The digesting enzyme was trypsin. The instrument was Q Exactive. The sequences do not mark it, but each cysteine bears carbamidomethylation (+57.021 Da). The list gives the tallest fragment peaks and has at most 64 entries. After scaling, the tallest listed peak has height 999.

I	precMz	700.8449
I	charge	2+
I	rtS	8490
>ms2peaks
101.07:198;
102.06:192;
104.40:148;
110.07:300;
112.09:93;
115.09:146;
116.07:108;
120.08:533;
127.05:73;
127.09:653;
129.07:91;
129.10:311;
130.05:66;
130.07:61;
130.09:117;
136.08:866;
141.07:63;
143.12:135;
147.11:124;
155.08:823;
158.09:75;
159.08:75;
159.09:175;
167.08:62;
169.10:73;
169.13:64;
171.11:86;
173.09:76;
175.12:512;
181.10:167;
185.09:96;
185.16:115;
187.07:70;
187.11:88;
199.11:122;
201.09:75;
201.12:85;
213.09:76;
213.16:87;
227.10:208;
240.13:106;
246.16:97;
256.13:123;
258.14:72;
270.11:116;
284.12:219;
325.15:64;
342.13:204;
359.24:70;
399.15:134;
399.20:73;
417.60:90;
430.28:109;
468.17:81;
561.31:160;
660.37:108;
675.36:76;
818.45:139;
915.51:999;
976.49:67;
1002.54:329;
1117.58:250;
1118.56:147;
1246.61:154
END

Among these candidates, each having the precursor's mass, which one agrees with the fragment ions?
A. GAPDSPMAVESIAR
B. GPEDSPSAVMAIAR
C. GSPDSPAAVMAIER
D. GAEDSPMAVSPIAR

Result: B, GPEDSPSAVMAIAR.

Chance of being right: 0.99
Peak labels:
175.12 y1
246.16 y2
359.24 y3
430.28 y4
561.31 y5
818.45 y8
915.51 y9
1002.54 y10
1246.61 y12
155.08 b2
284.12 b3
399.15 b4
158.09 y1-NH3
468.17 b5-H2O
127.09 a2
256.13 a3
141.07 int(SA-H2O)
143.12 int(AV-CO)
159.08 int(SA)
167.08 int(SP-H2O)
171.11 int(AV)
185.09 int(SP)
199.11 int(PE-CO)
227.10 int(PE)
240.13 int(SAV-H2O)
258.14 int(SAV)
342.13 int(PED)
102.06 imm. E
112.09 imm. R-NH3